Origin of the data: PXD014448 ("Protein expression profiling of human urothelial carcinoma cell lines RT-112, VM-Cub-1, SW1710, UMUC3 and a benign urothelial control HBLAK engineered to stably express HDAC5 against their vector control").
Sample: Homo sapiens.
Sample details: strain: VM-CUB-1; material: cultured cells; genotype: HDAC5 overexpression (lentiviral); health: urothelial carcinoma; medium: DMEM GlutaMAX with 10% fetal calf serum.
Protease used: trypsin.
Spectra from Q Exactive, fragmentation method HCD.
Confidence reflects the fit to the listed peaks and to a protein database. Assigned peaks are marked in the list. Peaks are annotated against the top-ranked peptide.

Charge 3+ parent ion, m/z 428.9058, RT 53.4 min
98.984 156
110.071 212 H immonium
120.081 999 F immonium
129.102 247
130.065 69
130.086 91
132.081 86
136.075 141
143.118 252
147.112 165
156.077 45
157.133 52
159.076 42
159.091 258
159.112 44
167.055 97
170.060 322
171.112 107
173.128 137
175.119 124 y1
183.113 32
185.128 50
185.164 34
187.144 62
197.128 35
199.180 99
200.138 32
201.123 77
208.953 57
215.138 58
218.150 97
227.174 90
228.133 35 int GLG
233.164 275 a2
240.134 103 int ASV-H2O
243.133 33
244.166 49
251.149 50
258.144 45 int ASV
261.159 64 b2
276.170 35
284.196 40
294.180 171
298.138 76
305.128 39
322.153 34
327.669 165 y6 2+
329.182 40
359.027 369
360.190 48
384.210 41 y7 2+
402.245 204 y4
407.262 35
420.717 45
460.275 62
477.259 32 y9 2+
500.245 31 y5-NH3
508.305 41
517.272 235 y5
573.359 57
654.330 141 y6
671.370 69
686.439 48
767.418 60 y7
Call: FLASVLHN(+0.98)GLGR (prob. 99%)
Modifications: deamidation on N8 | Error: -2.4 ppm | Matched intensity: 39% | Cleavages seen: 7 of 11 | Observed mass: 1283.696 Da | Residues whose order the peaks leave open: F1-L2, S4-V5, G9-G11